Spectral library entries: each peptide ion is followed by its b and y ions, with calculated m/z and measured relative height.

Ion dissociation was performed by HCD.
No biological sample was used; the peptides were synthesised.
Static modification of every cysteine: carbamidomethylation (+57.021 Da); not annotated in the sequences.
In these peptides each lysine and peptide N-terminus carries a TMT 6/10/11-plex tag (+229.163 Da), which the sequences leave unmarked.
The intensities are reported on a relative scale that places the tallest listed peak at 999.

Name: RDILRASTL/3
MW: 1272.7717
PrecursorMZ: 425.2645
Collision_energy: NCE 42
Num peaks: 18
132.102 423 y1
193.639 371 b1^2
233.150 128 y2
251.153 999 b2^2
307.695 243 b3^2
364.237 295 b4^2
386.271 51 b1
387.248 38 y7^2
442.287 26 b5^2
477.806 64 b6^2
501.298 230 b2
521.322 38 b7^2
547.320 154 y5
571.846 13 b8^2
660.404 192 y6
727.466 128 b4
773.488 102 y7
888.515 51 y8

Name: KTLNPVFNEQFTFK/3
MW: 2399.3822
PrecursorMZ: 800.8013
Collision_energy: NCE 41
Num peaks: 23
294.218 30 b1^2
344.742 110 b2^2
376.276 230 y1
401.284 170 b3^2
458.305 999 b4^2
506.831 350 b5^2
523.344 190 y2
556.366 200 b6^2
587.428 80 b1
624.392 190 y3
629.900 50 b7^2
686.921 40 b8^2
688.476 60 b2
751.443 20 b9^2
771.460 110 y4
801.560 40 b3
899.519 30 y5
915.603 220 b4
1012.656 20 b5
1028.561 20 y6
1111.724 20 b6
1142.604 20 y7
1289.673 20 y8

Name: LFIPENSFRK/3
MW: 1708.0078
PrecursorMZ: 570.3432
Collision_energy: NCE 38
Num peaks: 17
340.226 90 y3^2
343.254 450 b1
376.276 380 y1
383.742 80 y4^2
440.764 709 y5^2
490.323 819 b2
553.811 649 y7^2
603.407 999 b3
610.353 190 y8^2
667.377 70 b9^2
683.888 490 y9^2
700.460 40 b4
829.502 290 b5
943.545 50 b6
1030.577 40 b7
1106.616 500 y7
1219.700 60 y8

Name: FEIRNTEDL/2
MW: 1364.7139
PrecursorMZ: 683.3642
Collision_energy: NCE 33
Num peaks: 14
132.102 20 y1
247.129 50 y2
377.239 50 b1
388.237 60 b4^2
445.258 50 b5^2
495.782 20 b6^2
506.281 180 b2
560.303 180 b7^2
617.817 999 b8^2
619.365 60 b3
747.363 30 y6
775.466 10 b4
860.447 110 y7
989.490 30 y8